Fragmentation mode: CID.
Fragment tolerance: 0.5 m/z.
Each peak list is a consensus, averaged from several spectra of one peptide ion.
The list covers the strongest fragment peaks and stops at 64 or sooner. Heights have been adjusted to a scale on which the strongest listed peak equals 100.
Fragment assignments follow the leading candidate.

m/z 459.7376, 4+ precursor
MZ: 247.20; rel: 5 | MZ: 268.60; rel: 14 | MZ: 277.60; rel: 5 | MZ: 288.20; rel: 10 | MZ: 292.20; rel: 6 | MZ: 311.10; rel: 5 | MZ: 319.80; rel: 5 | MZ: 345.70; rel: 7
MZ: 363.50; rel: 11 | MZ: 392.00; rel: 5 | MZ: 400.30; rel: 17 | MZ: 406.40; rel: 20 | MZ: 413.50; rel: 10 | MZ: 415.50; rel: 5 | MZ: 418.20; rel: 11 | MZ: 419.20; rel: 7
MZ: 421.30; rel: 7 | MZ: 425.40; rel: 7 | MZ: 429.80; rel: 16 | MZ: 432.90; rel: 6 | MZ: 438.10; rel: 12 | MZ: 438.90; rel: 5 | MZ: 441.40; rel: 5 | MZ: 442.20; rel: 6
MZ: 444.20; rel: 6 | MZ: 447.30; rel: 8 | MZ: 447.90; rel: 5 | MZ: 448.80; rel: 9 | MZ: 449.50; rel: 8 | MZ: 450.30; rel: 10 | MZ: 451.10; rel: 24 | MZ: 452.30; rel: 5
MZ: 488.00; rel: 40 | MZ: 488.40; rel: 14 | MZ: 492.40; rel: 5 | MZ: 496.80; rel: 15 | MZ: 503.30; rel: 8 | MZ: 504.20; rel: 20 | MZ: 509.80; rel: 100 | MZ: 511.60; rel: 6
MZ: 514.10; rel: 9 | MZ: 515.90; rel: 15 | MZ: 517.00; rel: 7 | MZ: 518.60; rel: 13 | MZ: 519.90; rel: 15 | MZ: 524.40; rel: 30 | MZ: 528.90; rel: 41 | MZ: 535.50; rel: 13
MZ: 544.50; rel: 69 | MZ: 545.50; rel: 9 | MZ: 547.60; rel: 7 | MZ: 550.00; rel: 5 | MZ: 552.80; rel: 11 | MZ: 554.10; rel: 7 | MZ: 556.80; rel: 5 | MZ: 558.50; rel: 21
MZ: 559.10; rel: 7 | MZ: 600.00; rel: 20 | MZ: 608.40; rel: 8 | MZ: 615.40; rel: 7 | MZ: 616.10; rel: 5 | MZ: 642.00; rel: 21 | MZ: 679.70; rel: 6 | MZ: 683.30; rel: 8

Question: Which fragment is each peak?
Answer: 288.20 = y2, 292.20 = b2, 363.50 = y8(3+), 421.30 = b3, 425.40 = y3, 429.80 = y10(3+), 488.00 = y7(2+), 544.50 = y8(2+), 558.50 = y13(3+), 642.00 = b10(2+), 683.30 = y5

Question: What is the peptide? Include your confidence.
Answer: YKEEAQLYKEEHLR
Certainty: high, 99%

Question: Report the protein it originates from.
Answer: Exocyst complex component 3 (Exoc3, Q62825), residues 475 to 488.

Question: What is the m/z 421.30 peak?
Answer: m/z 421.30 corresponds to b3, i.e. the first 3 residues (YKE), charge 1+.